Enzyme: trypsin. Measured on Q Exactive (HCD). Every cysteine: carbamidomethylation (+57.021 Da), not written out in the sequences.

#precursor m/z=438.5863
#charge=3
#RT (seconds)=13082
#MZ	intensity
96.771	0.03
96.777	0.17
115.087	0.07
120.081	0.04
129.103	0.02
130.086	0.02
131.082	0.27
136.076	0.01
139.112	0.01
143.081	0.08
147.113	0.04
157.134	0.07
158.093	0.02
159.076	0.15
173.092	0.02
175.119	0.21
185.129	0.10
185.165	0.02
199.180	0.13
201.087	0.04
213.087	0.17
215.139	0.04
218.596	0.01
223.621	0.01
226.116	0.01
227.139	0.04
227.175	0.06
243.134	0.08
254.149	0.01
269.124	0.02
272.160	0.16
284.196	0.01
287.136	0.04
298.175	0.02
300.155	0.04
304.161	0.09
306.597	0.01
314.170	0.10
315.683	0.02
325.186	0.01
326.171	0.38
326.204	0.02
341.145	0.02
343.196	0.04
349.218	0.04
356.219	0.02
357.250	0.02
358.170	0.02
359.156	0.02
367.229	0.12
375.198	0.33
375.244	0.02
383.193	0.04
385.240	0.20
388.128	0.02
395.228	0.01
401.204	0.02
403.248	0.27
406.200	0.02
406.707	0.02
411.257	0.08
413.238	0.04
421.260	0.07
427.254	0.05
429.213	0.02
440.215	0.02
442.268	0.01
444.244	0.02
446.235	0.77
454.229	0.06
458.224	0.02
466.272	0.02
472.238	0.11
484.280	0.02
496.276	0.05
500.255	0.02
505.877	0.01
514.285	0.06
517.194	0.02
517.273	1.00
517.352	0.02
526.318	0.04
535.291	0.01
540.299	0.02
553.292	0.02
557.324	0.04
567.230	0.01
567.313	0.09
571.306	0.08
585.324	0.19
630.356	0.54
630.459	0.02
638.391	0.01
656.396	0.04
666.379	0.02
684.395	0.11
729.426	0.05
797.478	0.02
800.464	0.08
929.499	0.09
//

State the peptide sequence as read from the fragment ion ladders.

Precursor (3+) at m/z 438.5863: neutral mass 1312.737 Da.

y series, read from the C-terminus, starting from water plus a proton (19.018):
y1 175.119: +156.101 = R
y2 304.161: +129.042 = E
y3 375.198: +71.037 = A
y4 446.235: +71.037 = A
y5 517.273: +71.038 = A
y6 630.356: +113.083 = L/I
y7 729.426: +99.070 = V
y8 800.464: +71.038 = A
y9 929.499: +129.035 = E
Difference between MH+ and the last y ion: 384.25 = a stretch that the mass alone does not identify

b series, read from the N-terminus, beginning at a proton (1.007):
b2 159.076: +158.069 = a gap, perhaps A + S, or G + T
b3 272.160: +113.084 = L/I
b5 514.285: +242.125 = a gap, perhaps E + L/I, or K + N
b6 585.324: +71.039 = A
b7 684.395: +99.071 = V
b8 797.478: +113.083 = L/I

b 272.160 plus y 929.499 differs from the neutral mass plus two protons by 113.09 = L/I

These singly charged ions give only part of the sequence: (158.069 Da)LLEAVLAAAER. I and L are not distinguished.

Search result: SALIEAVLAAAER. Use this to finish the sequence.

The gap of 158.069 is SA, calculated 158.069.
The peptide's calculated mass is 1312.735 Da.

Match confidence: almost certain, 99%
Peak assignments: 115.087 [internal AA-CO] | 131.082 [a2] | 143.081 [internal AA] | 157.134 [internal AL-CO] | 158.093 [y1-NH3] | 159.076 [b2] | 173.092 [internal EA-CO] | 175.119 [y1] | 185.129 [internal AL] | 199.180 [internal LI-CO] | 201.087 [internal EA] | 215.139 [internal IE-CO] | 223.621 [y4++] | 227.175 [internal LI] | 243.134 [internal IE] | 254.149 [b3-H2O] | 272.160 [b3] | 284.196 [internal AVL] | 287.136 [y2-NH3] | 300.155 [internal EAV] | 304.161 [y2] | 314.170 [internal IEA] | 315.683 [y6++] | 356.219 [internal LIE] | 358.170 [y3-NH3] | 367.229 [b4-H2O] | 375.198 [y3] | 413.238 [internal IEAV] | 427.254 [internal ALIE] | 429.213 [y4-NH3] | 446.235 [y4] | 496.276 [b5-H2O] | 514.285 [b5] | 517.273 [y5] | 567.313 [b6-H2O] | 585.324 [b6] | 630.356 [y6] | 656.396 [a7] | 666.379 [b7-H2O] | 684.395 [b7] | 729.426 [y7] | 797.478 [b8] | 800.464 [y8] | 929.499 [y9]